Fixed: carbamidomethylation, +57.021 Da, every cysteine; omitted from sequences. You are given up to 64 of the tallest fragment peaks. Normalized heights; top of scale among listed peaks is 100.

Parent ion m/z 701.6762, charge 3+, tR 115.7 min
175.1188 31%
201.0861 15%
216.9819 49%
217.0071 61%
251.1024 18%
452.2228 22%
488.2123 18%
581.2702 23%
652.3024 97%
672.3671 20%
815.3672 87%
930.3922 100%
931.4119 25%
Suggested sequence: VPNEFIVGFGLDYAENYR
Probability: 90%
Modified residues: none
Elemental formula: C98H139N23O29
Monoisotopic mass: 2102.0109 Da
Matched intensity: 69%
Bonds covered: 6 of 17
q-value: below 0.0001
Order not shown by the fragments: V1-L11, N16-Y17
Ions assigned: 175.1188 = y1; 201.0861 = internal AE; 452.2228 = y3; 488.2123 = internal PNEF; 581.2702 = y4; 652.3024 = y5; 815.3672 = y6; 930.3922 = y7

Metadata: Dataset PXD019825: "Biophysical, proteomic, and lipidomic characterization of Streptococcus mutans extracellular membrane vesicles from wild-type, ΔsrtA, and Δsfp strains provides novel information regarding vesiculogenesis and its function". This sample is of Streptococcus mutans serotype C origin. Sample conditions: material: cytoplasmic membrane; medium: Terleckyj defined medium; genotype: sfp deletion. The digest was prepared with trypsin. The experiment used Q Exactive HF as its mass spectrometer.